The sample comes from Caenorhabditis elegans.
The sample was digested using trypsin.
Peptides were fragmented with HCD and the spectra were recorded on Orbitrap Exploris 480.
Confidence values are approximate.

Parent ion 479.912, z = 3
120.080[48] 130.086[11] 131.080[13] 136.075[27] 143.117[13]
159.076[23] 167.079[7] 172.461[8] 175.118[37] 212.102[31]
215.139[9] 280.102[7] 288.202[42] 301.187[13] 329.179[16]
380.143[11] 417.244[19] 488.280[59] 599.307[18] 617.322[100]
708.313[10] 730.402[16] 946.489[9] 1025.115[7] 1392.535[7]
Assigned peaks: 175.118 = y1 +R; 288.202 = y2 +L; 417.244 = y3 +E; 488.280 = y4 +A; 617.322 = y5 +E; 730.402 = y6 +L; 159.076 = b2 +AS; 329.179 = b4 +AV; 708.313 = b7 +YDT; 599.307 = y5-H2O; 212.102 = b3-H2O; 131.080 = a2; 301.187 = a4; 215.139 = int. TL; 380.143 = int. YDT; 136.075 = imm. Y
Proposed peptides:
- ASAVYDTLEAELR (near certain, 99%)
Formula: C62H100N16O23 | Monoisotopic mass: 1436.7147 Da | Cleavages seen: 8 of 12 | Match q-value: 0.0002 | Source protein: Exportin-7 (xpo-7, Q18476) | Location: 575-587 | Protein's organism: Caenorhabditis elegans | Observed mass: 1436.714 Da